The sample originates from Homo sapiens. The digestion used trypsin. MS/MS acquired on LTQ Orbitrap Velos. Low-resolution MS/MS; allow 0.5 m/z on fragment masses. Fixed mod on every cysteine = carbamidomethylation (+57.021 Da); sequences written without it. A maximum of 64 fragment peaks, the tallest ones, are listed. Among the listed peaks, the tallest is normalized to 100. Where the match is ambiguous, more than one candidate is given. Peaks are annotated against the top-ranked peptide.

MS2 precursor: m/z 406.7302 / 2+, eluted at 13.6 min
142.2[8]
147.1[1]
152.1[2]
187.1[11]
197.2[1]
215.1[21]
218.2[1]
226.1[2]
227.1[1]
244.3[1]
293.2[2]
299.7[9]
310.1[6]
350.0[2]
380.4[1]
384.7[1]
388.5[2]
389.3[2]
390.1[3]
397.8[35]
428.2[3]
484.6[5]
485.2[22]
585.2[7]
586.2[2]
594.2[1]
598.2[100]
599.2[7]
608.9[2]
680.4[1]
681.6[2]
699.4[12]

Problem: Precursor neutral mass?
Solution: 811.446 Da, found by subtracting 1.00728 from the m/z and multiplying the difference by 2.

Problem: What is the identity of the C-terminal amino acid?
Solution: Lysine, K.

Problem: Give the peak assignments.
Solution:
m/z 428.2: y4+
m/z 598.2: y6+
m/z 299.7: y6++
m/z 215.1: b2+
m/z 226.1: y2-H2O+
m/z 187.1: a2+
m/z 397.8: parent-H2O++
m/z 599.2: y6+ isotope

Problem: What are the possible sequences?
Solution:
* VDGLPSPK (0.90)
* VDLGPSPK (0.05)
The order of two neighbouring residues is in doubt.

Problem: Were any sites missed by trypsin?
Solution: Missed sites: 0.

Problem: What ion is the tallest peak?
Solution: It is y6+ at m/z 598.2: the last 6 residues (GLPSPK), charge 1+.

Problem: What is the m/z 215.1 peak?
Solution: The ion b2+ accounts for m/z 215.1: the first 2 residues (VD), charge 1+.